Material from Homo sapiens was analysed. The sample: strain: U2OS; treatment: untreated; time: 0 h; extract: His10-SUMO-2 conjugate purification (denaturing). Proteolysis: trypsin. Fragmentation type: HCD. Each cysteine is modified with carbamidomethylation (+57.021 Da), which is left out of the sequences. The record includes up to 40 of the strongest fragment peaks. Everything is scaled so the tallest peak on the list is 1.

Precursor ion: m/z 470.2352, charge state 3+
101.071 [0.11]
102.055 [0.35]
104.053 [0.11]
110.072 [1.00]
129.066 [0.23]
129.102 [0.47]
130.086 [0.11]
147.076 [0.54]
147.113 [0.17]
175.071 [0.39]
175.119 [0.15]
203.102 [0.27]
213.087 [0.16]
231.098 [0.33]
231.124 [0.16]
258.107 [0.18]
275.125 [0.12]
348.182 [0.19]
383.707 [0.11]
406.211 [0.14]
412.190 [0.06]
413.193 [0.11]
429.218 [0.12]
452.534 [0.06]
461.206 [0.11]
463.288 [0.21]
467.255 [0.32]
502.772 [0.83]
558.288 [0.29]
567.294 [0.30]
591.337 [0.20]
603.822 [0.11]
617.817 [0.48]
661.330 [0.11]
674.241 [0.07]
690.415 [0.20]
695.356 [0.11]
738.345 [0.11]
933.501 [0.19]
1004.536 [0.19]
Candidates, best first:
- SSTEAGGEVQTSKK: 0.99
PTMs: none
Elemental formula: C56H97N17O25
From protein: Zinc finger protein 496 (ZNF496, Q96IT1)
Neutral mass: 1407.684 Da
Stretches of unproven order: G6-E8, V9-Q10, T11-K13
What each peak is: imm Q 101.071, imm E 102.055, int AG 129.066, y1-H2O 129.102, y1-NH3 130.086, a2 147.076, y1 147.113, b2 175.071, int TE-CO 203.102, int TE-H2O 213.087, int TE 231.098, b3-H2O 258.107, y4 463.288, y9++ 467.255, y10++ 502.772, y11-H2O++ 558.288, y11++ 567.294, y12++ 617.817, y13++ 661.330, y6 690.415, y9 933.501, y10 1004.536